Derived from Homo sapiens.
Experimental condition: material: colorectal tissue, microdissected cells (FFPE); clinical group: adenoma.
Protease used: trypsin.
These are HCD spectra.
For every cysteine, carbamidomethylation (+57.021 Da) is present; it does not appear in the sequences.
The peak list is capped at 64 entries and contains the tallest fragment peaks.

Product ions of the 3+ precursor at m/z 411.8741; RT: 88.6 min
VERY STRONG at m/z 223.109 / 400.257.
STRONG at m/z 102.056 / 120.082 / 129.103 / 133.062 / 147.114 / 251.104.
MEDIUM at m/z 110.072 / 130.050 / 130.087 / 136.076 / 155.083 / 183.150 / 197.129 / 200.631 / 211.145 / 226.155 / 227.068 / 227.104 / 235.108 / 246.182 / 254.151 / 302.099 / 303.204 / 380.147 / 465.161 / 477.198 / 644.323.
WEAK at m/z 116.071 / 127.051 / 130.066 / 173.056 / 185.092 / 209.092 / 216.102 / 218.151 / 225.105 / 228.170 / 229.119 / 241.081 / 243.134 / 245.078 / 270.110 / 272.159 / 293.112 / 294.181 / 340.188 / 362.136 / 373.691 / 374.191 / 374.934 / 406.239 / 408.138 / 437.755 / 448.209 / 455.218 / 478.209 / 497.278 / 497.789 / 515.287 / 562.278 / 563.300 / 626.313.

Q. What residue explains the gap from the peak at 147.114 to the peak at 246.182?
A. They sit 99.068 apart, and that matches valine (V) (residue mass 99.068).

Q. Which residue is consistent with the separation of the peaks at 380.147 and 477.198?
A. Measured gap 97.051 versus residue mass 97.053: a match to proline (P).

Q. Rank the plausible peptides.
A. {"SYEPLEDPGVK": 0.99}

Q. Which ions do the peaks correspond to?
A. Imm-E = 102.06, y1-H2O = 129.10, y1-NH3 = 130.09, Imm-Y = 136.08, y1 = 147.11, int(PG) = 155.08, int(PL-CO) = 183.15, y4++ = 200.63, int(EP-H2O) = 209.09, int(PL) = 211.15, a2 = 223.11, int(ED-H2O) = 227.07, int(EP) = 227.10, y2-H2O = 228.17, int(LE) = 243.13, int(ED) = 245.08, y2 = 246.18, b2 = 251.10, int(PGV) = 254.15, int(DPG) = 270.11, int(YE) = 293.11, y3 = 303.20, int(EPL) = 340.19, b3-H2O = 362.14, b3 = 380.15, y4 = 400.26, int(PLED) = 455.22, b4 = 477.20, y5-H2O = 497.28, y5 = 515.29, y6-H2O = 626.31, y6 = 644.32